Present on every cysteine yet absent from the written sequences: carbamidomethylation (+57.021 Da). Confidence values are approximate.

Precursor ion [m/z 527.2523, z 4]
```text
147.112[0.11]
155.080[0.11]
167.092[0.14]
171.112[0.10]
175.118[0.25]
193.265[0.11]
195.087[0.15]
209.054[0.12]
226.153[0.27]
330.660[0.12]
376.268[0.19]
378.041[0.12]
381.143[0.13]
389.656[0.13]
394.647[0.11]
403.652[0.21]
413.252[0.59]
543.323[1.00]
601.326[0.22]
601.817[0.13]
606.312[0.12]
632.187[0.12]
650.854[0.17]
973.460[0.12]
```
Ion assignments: y1 +R (175.118), y5 (543.323), y8^2 +GPK (413.252), y11^2 +FND (601.326), y12^2 +V (650.854), y17^3 (606.312), b7^2 (403.652), b7-H2O^2 (394.647), int. GP (155.080), int. GH-CO (167.092), int. GL (171.112), int. GH (195.087)
Peptide candidates:
  CEGHQGHVFNDGPKPTGLR (0.90)
Mods: only the fixed ones; Molecular formula: C89H136N30O28S; Mass error: -2.9 ppm; Explained intensity: 66%; Cleavages seen: 6 of 18; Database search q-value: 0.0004; From protein: peptide-methionine (R)-S-oxide reductase (msrB, A0A0K2GDQ0); Residues: 108-126; Species: Nitrospira moscoviensis; Neutral mass: 2104.980 Da; Residues the ladder does not order: C1-E2, G3-H7, F9-D11, G12-K14, P15-L18

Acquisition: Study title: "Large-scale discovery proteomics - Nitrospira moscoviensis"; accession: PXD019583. Derived from Nitrospira moscoviensis. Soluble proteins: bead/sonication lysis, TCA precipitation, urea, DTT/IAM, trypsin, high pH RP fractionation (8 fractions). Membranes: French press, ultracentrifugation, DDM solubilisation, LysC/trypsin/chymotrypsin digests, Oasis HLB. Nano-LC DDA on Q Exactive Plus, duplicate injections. The sample: run type: fraction series; strain: M-1; genome: NZ_CP011801.1; material: cells; medium: NOB mineral salts medium with nitrite; setting: membrane bioreactor, steady state; extract: soluble protein fraction, high pH reversed-phase fractionated; fraction: high pH fraction 4. The enzyme used for digestion was trypsin.